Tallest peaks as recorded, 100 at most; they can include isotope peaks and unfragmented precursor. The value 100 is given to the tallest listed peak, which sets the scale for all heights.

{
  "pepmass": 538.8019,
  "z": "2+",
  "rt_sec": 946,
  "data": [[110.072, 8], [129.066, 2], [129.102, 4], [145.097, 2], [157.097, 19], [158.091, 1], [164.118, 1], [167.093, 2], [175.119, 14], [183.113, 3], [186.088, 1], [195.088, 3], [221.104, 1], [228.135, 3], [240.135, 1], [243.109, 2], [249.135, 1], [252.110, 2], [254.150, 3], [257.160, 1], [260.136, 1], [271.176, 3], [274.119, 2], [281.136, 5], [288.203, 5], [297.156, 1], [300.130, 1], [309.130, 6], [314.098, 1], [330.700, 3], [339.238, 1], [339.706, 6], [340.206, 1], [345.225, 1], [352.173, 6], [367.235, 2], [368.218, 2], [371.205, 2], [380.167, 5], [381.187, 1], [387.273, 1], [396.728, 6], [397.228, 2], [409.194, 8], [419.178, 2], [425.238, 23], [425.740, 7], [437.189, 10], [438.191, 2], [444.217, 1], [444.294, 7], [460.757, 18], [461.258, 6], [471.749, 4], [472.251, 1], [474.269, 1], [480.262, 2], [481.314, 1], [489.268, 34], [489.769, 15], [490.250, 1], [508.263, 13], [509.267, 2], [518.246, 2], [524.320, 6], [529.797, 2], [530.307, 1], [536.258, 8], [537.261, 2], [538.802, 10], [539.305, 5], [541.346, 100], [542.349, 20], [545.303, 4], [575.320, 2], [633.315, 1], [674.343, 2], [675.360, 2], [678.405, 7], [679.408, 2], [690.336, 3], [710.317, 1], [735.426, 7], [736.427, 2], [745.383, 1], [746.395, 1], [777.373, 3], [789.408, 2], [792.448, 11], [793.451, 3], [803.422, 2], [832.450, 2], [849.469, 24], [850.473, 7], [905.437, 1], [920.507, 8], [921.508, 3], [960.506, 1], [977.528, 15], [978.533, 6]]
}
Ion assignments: 175.119 is y1, 288.203 is y2, 387.273 is y3, 444.294 is y4, 541.346 is y5, 678.405 is y6, 339.706 is y6++, 735.426 is y7, 368.218 is y7++, 792.448 is y8, 396.728 is y8++, 849.469 is y9, 425.238 is y9++, 920.507 is y10, 460.757 is y10++, 977.528 is y11, 489.268 is y11++, 157.097 is b2, 228.135 is b3, 536.258 is b7, 633.315 is b8, 690.336 is b9, 789.408 is b10, 158.091 is y1-NH3, 271.176 is y2-NH3, 524.320 is y5-NH3, 832.450 is y9-NH3, 960.506 is y11-NH3, 381.187 is b6-H2O, 518.246 is b7-H2O, 129.102 is a2, 508.263 is a7, 529.797 is precursor-H2O++, 538.802 is precursor++, 129.066 is internal GA, 167.093 is internal GH-CO, 186.088 is internal GAG, 195.088 is internal GH, 243.109 is internal GAGG, 252.110 is internal GGH, 254.150 is internal PGV, 309.130 is internal GGGH, 367.235 is internal PGVI, 110.072 is Imm-H, 340.206 is y6++ isotope, 397.228 is y8++ isotope, 425.740 is y9++ isotope, 461.258 is y10++ isotope, 489.769 is y11++ isotope, 509.267 is a7 isotope, 537.261 is b7 isotope, 539.305 is precursor++ isotope, 542.349 is y5 isotope, 679.408 is y6 isotope, 736.427 is y7 isotope, 793.451 is y8 isotope, 850.473 is y9 isotope, 921.508 is y10 isotope, 978.533 is y11 isotope
Shortlist: {"VGAGGGHPGVIR": "99%"}
Chemical formula: C46H77N17O13; Calculated monoisotopic mass: 1075.5887 Da; Mass error: +0.5 ppm; Share of listed intensity explained: 83%; Backbone bonds with an ion: 11 of 11; Neutral mass: 1075.589 Da

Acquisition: Sample conditions: run type: standard. Fragmentation was carried out by HCD. The peptides are synthetic standards.